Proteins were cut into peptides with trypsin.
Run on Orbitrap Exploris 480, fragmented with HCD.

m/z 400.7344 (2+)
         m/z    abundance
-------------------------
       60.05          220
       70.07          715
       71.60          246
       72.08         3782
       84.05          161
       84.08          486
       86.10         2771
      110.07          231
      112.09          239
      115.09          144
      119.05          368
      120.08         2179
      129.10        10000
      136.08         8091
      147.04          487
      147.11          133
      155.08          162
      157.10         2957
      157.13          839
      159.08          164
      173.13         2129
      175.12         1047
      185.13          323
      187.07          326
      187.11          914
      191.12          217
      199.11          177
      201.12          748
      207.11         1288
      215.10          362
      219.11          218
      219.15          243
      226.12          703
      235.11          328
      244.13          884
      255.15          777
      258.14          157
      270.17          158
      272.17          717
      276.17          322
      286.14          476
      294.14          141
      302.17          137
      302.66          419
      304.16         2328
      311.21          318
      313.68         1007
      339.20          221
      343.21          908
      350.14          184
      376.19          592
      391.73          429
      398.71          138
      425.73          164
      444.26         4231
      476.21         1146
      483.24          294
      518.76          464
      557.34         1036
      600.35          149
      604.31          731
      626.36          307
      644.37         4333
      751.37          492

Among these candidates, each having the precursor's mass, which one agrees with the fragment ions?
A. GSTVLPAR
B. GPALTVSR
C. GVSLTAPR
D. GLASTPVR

C, i.e. GVSLTAPR. Matches (b and y ions) = 2 for A, 4 for B, 8 for C and 1 for D.

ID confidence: 99%
Identified fragments: a(2) (129.10), y(6) (644.37), y(4) (444.26), imm V (72.08), b(2) (157.10), imm L/I (86.10), internal-SL-CO (173.13), y(1) (175.12), y(5) (557.34), y(6)-H2O^2 (313.68), internal-VS (187.11), y(3) (343.21), b(3) (244.13), y(2)-NH3 (255.15), internal-SL (201.12), y(2) (272.17), imm P (70.07), b(3)-H2O (226.12), precursor-H2O^2 (391.73), y(6)-H2O (626.36), imm R-NH3 (112.09), b(4)-H2O (339.20), imm S (60.05), y(5)-H2O^2 (270.17), internal-SLT (302.17)
Probably mixed in: YADVFKGDER (3+), giving b(2) (235.11), y(2) (304.16), b(3) (350.14), y(4) (476.21), y(5) (604.31), y(6) (751.37)